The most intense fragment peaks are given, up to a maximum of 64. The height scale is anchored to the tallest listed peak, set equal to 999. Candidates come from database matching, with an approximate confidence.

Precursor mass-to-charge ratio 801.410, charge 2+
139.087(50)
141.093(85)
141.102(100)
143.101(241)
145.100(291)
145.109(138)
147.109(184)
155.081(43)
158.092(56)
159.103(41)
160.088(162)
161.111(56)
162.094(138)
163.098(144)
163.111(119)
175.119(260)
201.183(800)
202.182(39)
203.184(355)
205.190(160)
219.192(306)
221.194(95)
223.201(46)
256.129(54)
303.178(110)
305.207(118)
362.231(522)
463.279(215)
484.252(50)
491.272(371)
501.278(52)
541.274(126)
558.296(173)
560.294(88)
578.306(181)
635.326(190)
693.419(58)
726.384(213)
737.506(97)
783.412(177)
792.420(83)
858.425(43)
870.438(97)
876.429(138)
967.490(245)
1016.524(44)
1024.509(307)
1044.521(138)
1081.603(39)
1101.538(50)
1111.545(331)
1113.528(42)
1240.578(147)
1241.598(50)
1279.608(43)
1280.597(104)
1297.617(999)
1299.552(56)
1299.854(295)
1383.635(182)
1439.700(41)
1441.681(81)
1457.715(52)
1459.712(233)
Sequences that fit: {"[iTRAQ8plex]-GESGPSGPAGPTGAR": "high, 99%"}
Modifications: an iTRAQ 8-plex tag on the N-terminus; Formula: C59[13C]7H108N21[15N]O24; Calculated mass: 1600.8112 Da; Bond coverage: 11 of 14; Source protein: Collagen alpha-1(I) chain (COL1A1, P02452); Location: 782-796
Annotation: 155.081 = int GP | 158.092 = y1-17 | 175.119 = y1 | 256.129 = int GPT | 303.178 = y3 | 362.231 = b1 | 463.279 = a2 | 484.252 = y11(2+) | 491.272 = b2 | 501.278 = y5 | 541.274 = y6-17 | 558.296 = y6 | 560.294 = b3-18 | 578.306 = b3 | 635.326 = b4 | 726.384 = y8 | 783.412 = y9 | 858.425 = b7-18 | 870.438 = y10 | 876.429 = b7 | 967.490 = y11 | 1016.524 = a9 | 1024.509 = y12 | 1044.521 = b9 | 1101.538 = b10 | 1111.545 = y13 | 1240.578 = y14

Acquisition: This one is from Homo sapiens. The sample: material: uterosacral ligament connective tissue. Proteolysis was carried out with trypsin. Acquisition was done on Q Exactive.